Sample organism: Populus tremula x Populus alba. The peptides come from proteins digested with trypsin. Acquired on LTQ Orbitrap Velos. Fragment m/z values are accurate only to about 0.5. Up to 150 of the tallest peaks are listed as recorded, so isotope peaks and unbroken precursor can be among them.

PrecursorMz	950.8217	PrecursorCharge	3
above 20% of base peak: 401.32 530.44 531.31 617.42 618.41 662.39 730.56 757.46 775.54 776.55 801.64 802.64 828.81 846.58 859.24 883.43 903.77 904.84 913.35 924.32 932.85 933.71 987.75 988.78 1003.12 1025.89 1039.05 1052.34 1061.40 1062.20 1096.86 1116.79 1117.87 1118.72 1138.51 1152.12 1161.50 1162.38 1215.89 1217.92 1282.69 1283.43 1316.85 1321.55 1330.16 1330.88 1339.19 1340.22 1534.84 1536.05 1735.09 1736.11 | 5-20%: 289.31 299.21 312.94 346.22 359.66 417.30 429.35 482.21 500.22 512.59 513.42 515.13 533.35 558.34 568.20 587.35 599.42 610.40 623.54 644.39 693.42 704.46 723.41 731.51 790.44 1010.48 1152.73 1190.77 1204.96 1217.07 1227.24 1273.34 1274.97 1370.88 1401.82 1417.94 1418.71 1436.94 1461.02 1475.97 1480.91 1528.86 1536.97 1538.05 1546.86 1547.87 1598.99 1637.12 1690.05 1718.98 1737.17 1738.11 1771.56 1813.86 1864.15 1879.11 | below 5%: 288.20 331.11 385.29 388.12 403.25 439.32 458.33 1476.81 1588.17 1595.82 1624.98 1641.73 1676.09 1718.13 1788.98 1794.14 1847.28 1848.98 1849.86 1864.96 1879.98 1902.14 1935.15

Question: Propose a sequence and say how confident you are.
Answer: AFSQDLIAGGTESSAVTVEWAISEILR
Est. probability: 99%
Not ruled out: none close

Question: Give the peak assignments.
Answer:
530.44,y4
617.42,y5
730.56,y6
1061.40,b21++
1117.87,b22++
987.75,y8
775.54,b7
859.24,b18-H2O++
1161.50,b23++
932.85,b19++
801.64,y7
1116.79,y9
846.58,b8
1052.34,b21-H2O++
1735.09,b18
1316.85,y11
1534.84,b16
662.39,b6
1025.89,b20++
988.78,y8 13C
1003.12,y19++
618.41,y5 13C
401.32,y3
776.55,b7 13C
1215.89,y10
1736.11,b18 13C
802.64,y7 13C
731.51,y6 13C
599.42,y5-H2O or y10-H2O++
1217.07,y10 13C
1190.77,b12
644.39,b6-H2O
1273.34,y24++ or b25-H2O++
417.30,b4-NH3
1864.15,b19
1864.96,b19 13C

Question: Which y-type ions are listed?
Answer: y3, y4, y5, y6, y7, y8, y9, y10, y11 and y19.

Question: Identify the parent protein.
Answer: Uncharacterized protein (POPTR_001G167900, B9N7D9, Populus trichocarpa), residues 299 to 325.

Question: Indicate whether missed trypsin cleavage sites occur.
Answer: No missed sites.

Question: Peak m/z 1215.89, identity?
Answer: The ion y10 accounts for m/z 1215.89: the last 10 residues (VEWAISEILR), charge 1+.